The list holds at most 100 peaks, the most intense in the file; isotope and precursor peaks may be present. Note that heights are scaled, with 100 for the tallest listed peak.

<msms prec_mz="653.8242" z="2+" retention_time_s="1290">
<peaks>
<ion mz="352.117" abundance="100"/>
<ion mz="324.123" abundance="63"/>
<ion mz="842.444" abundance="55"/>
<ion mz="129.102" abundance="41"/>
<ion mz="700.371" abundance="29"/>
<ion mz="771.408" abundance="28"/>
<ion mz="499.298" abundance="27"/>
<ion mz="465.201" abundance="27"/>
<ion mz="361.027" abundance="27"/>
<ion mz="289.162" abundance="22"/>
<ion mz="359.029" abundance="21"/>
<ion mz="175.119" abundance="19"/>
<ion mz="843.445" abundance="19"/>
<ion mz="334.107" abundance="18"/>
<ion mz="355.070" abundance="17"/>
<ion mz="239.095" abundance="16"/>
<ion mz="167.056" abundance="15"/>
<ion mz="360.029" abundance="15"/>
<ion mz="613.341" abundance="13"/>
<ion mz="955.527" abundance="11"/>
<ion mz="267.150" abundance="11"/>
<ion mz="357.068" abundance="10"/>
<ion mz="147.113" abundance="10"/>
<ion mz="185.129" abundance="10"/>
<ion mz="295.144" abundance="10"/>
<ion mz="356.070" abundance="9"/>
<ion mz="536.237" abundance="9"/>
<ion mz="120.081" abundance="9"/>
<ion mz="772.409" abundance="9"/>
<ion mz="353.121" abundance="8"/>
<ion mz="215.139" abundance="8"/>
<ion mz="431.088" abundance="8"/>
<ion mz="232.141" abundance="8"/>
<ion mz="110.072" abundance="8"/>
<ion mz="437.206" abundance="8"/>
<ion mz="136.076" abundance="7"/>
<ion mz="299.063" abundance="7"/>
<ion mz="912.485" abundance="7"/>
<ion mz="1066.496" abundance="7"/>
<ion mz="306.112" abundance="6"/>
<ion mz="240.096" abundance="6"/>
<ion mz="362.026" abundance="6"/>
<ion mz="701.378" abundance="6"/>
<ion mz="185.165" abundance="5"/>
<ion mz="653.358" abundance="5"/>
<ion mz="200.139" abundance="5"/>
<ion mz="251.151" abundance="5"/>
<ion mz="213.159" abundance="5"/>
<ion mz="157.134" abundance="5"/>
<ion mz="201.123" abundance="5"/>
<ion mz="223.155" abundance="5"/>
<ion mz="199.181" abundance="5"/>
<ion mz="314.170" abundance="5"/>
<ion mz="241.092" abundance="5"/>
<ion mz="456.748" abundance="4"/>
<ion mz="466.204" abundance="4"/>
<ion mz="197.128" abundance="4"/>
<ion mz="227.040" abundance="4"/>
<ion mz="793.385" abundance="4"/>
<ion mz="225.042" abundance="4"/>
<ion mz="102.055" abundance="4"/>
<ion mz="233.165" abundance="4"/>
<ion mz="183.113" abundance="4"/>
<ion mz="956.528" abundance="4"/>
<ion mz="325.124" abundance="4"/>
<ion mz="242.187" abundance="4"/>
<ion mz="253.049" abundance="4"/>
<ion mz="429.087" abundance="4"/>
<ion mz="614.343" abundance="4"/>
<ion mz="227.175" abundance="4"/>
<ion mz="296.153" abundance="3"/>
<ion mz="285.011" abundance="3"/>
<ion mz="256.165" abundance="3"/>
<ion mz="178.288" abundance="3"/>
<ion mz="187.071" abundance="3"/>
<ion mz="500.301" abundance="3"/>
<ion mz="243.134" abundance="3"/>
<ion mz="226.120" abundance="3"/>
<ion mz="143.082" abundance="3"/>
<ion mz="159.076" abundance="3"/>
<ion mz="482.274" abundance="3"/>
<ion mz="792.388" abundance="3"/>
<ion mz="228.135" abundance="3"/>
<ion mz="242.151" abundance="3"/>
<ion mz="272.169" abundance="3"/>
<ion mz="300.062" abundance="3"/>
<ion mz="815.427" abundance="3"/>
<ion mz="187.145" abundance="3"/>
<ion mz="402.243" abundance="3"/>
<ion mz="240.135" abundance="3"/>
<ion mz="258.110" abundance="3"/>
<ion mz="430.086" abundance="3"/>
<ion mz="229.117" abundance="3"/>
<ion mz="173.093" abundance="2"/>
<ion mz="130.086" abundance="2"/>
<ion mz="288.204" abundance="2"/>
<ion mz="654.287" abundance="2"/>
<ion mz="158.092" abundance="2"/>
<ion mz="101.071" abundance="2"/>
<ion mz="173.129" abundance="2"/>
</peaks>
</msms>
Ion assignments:
- 175.119: y1
- 232.141: y2
- 289.162: y3
- 402.243: y4
- 499.298: y5
- 613.341: y6
- 700.371: y7
- 771.408: y8
- 842.444: y9
- 955.527: y10
- 253.049: b2
- 352.117: b3
- 465.201: b4
- 536.237: b5
- 158.092: y1-NH3
- 482.274: y5-NH3
- 334.107: b3-H2O
- 324.123: a3
- 437.206: a4
- 143.082: int. AA
- 157.134: int. IA-CO
- 159.076: int. AS
- 173.129: int. TV-CO
- 183.113: int. TV-H2O
- 185.129: int. IA
- 185.165: int. VI-CO
- 201.123: int. TV
- 213.159: int. VI
- 228.135: int. IGG
- 256.165: int. IAA
- 325.124: a3 iso1
- 353.121: b3 iso1
- 466.204: b4 iso1
- 500.301: y5 iso1
- 614.343: y6 iso1
- 701.378: y7 iso1
- 772.409: y8 iso1
- 843.445: y9 iso1
- 956.528: y10 iso1
Best candidate: C(triox)TVIAASNPIGGR
ID confidence: 85%
Modifications: trioxidation on C1 | Chemical formula: C52H91N17O20S | Monoisotopic mass: 1305.6347 Da | Backbone bonds with an ion: 11 of 12 | Source protein: DNA replication licensing factor mcm2 (mcm2, P55861) | Protein positions: 609-621 | Observed mass: 1305.634 Da | Order taken from the database: C1-T2

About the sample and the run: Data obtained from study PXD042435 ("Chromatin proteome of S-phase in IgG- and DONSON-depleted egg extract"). Sample origin: Xenopus laevis. The digesting enzyme was trypsin. The peptides were measured on Orbitrap Fusion Lumos.